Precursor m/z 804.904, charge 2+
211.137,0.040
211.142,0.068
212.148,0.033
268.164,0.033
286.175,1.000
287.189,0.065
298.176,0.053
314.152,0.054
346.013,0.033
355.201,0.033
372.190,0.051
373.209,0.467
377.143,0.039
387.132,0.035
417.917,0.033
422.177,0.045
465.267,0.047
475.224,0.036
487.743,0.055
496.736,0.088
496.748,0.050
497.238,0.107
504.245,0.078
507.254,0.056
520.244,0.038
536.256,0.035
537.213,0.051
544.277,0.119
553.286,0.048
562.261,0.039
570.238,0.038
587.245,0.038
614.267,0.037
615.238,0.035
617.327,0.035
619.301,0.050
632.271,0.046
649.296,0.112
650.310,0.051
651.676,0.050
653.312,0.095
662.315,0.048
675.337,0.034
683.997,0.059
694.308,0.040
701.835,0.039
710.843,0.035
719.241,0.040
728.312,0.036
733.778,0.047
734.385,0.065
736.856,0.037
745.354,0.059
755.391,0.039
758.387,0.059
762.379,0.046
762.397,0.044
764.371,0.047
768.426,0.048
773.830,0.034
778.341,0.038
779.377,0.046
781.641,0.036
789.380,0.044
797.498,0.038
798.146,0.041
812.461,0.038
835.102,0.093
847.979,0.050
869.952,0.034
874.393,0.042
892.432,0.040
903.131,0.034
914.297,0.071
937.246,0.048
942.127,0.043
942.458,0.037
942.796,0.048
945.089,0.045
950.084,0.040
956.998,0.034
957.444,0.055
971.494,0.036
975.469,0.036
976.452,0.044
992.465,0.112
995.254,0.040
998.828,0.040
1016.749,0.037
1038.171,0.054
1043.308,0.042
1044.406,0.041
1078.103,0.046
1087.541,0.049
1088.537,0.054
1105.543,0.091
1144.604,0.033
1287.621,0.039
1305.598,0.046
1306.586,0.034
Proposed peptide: ISGNYNLETLMSPLG
Estimated probability: 99%
Formula: C70H113N17O24S
Theoretical neutral mass: 1607.7865 Da
Taxon: Mus musculus
Assigned peaks: 286.18: y3, 373.21: y4, 992.47: b9, 649.30: b6, 1105.54: b10, 504.25: y5, 734.39: a7, 745.35: b7-NH3, 1088.54: b10-NH3, 298.18: internal SPL, 372.19: b4, 1087.54: b10-H2O, 1305.60: b12-H2O, 632.27: b6-NH3, 762.38: b7, 874.39: b8-NH3, 475.22: internal ETLM, 617.33: y6, 1306.59: b12-NH3, 268.16: y3-H2O, 355.20: y4-H2O

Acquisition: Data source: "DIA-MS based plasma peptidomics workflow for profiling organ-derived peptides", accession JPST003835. The biological source of the sample is Mus musculus. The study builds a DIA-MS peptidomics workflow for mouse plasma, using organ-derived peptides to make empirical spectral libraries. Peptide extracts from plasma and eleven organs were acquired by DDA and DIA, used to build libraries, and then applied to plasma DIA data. Prep note: protease digestion skipped. Source instrument: timsTOF HT.